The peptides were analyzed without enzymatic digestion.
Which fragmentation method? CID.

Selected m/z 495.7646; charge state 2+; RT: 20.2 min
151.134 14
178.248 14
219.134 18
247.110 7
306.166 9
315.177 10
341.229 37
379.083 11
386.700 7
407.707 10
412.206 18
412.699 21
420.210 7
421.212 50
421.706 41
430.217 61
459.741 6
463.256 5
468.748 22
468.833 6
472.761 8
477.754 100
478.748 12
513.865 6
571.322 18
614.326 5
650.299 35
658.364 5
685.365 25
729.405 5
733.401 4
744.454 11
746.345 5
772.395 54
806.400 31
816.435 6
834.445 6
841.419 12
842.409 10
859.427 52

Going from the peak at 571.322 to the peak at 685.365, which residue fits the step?
They sit 114.043 apart, and that matches asparagine (N) (residue mass 114.043).

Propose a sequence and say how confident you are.
AIRTENSSL
How sure: high, 99%

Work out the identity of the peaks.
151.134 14 unknown
178.248 14 unknown
219.134 18 y2
247.110 7 unknown
306.166 9 y3
315.177 10 unknown
341.229 37 b3
379.083 11 unknown
386.700 7 b7²⁺
407.707 10 unknown
412.206 18 unknown
412.699 21 unknown
420.210 7 y4
421.212 50 b8-H2O²⁺
421.706 41 b8-NH3²⁺
430.217 61 b8²⁺
459.741 6 unknown
463.256 5 unknown
468.748 22 unknown
468.833 6 unknown
472.761 8 unknown
477.754 100 unknown
478.748 12 unknown
513.865 6 unknown
571.322 18 b5
614.326 5 unknown
650.299 35 y6
658.364 5 unknown
685.365 25 b6
729.405 5 unknown
733.401 4 unknown
744.454 11 unknown
746.345 5 unknown
772.395 54 b7
806.400 31 y7
816.435 6 unknown
834.445 6 unknown
841.419 12 b8-H2O
842.409 10 unknown
859.427 52 b8
Probable second peptide in the scan: RTFPGVASR, charge 2, m/z 495.78; its peaks: 658.364 (b6); 729.405 (b7); 733.401 (y7); 816.435 (b8); 834.445 (y8)